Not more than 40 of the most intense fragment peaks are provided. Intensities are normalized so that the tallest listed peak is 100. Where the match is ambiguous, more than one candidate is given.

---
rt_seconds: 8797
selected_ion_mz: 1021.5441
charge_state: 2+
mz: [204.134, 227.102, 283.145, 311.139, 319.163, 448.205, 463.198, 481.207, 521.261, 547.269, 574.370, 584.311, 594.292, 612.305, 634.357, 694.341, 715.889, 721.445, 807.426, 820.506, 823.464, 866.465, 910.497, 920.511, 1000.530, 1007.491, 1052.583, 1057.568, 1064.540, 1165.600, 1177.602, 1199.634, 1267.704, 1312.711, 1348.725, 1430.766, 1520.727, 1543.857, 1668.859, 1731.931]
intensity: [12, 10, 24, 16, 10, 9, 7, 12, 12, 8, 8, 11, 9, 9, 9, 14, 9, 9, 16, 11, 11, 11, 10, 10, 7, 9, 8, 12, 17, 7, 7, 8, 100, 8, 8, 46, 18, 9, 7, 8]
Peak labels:
204.13  y2
283.15  a2
311.14  b2
319.16  y3
448.21  y4
481.21  b4-H2O
547.27  y5
574.37  internal-PLHIL
584.31  a5
594.29  b5-H2O
612.31  b5
634.36  y11++
694.34  y6
715.89  y12++
721.45  internal-PLHILF
807.43  y7
866.47  y15++
920.51  y8
1057.57  y9
1267.70  y11
1348.73  b11
1430.77  y12
1543.86  y13
1731.93  y15
Peptide candidates: {"YFSTLYPLHILFVEDGK": "99%"}
Elemental formula: C100H144N20O26 | Theoretical neutral mass: 2041.0561 Da | Error: +8.6 ppm | Intensity explained: 71% | Cleavages seen: 12 of 16 | Species: Homo sapiens | Precursor neutral mass: 2041.074 Da

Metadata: Origin (species): Homo sapiens. Recorded for this sample: run type: fraction series; material: cell lysate tryptic digest; method: 2D SCX-RP UHPLC-MS/MS, long gradients; fraction: SCX 100 mM salt step. Fragmented by HCD.